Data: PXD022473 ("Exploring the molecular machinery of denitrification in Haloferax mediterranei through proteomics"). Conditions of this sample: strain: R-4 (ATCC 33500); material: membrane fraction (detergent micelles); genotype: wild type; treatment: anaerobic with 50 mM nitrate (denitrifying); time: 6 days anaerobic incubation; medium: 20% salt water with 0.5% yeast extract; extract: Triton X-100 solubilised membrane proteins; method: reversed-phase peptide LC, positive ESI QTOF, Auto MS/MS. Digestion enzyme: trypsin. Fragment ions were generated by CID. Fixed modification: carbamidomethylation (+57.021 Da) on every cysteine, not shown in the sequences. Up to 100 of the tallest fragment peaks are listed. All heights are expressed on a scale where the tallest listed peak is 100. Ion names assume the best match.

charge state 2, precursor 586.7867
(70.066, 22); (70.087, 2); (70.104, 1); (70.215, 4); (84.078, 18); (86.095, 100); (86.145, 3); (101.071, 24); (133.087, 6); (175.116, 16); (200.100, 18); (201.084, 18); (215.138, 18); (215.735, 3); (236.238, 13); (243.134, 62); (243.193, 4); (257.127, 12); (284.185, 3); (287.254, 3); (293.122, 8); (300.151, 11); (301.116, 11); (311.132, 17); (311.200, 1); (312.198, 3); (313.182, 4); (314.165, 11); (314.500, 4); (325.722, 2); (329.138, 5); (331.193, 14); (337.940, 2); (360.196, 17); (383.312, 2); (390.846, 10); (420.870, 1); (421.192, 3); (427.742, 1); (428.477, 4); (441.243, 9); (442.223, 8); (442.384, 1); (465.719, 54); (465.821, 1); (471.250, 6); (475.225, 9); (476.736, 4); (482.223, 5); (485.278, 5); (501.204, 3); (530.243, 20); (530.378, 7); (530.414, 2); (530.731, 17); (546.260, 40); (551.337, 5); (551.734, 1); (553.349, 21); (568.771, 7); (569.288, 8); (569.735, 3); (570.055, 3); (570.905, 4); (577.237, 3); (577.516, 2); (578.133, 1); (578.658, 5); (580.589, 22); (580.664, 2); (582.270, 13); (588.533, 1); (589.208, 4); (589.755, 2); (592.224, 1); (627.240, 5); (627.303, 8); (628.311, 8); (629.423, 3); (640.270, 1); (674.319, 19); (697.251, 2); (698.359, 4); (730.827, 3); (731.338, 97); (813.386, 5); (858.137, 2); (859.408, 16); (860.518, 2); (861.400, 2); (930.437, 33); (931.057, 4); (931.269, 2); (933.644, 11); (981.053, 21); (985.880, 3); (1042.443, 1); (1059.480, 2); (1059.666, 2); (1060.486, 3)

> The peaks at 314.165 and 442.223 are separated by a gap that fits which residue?
The interval measures 128.058 and matches glutamine (Q), residue mass 128.059.

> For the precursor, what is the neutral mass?
Subtract 1.00728 from the m/z and multiply the result by 2: 1171.559 Da.

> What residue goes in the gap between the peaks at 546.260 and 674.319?
Gap of 128.059 observed, consistent with residue mass 128.059 for glutamine (Q).

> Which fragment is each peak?
86.095 (imm(L/I)), 101.071 (imm(Q)), 175.116 (y1), 200.100 (int AQ), 215.138 (a2), 243.134 (b2), 314.165 (b3), 360.196 (y3), 421.192 (y8-H2O^2), 442.223 (b4), 465.719 (y9^2), 475.225 (y4), 482.223 (b5-NH3), 530.243 (y10^2), 546.260 (y5), 627.303 (b6), 674.319 (y6), 698.359 (b7), 731.338 (y7), 813.386 (b8), 859.408 (y8), 930.437 (y9), 1042.443 (y10-NH3), 1059.480 (y10), 1060.486 (y10 iso1)

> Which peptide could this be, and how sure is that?
1) IEAQGQADANR, 0.99

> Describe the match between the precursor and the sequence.
Theoretical m/z = 586.7864, thus error = +0.6 ppm.

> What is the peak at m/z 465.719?
m/z 465.719: y9^2, the last 9 residues (AQGQADANR), charge 2+.